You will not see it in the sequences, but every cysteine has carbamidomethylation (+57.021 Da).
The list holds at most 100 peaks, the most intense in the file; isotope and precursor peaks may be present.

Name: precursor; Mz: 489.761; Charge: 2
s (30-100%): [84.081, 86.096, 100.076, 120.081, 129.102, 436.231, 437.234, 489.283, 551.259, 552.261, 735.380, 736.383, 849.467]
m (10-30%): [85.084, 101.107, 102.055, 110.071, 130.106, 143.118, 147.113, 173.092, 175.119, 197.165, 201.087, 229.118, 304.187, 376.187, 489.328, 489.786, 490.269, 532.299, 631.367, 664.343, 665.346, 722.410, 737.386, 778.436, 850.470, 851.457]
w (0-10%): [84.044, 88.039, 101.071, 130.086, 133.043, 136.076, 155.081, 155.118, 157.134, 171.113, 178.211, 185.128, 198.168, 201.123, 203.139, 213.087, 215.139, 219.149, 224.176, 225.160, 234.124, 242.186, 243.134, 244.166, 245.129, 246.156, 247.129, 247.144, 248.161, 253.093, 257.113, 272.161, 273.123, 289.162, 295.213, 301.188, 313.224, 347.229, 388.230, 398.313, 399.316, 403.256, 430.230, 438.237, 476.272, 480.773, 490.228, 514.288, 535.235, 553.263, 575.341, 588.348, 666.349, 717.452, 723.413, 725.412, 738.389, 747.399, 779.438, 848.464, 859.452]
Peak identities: y(1) = 147.113, y(4) = 476.272, y(6) = 736.383, y(7) = 849.467, b(2) = 243.134, y(1)-H2O = 129.102, y(1)-NH3 = 130.086, a(1) = 102.055, a(2) = 215.139, immonium E-H2O = 84.044, immonium K-NH3 = 84.081, immonium L/I = 86.096, immonium K = 101.107, immonium K-NH3 iso1 = 85.084, y(1)-H2O iso1 = 130.106, y(6) iso1 = 737.386, y(6) iso2 = 738.389, y(7) iso1 = 850.470
Best candidate: [Acetyl]-SIM[Oxidation]IIESK
Assignment confidence: 95%
Calculated monoisotopic mass: 977.5103 Da
Bond coverage: 4 of 7
Residues whose order the peaks leave open: M3-I4, I5-S7

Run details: Organism(s): Borreliella burgdorferi. Experimental condition: run type: fraction series; strain: B31-5A4; extract: total proteome, high pH reversed-phase fractionation; fraction: fraction 7.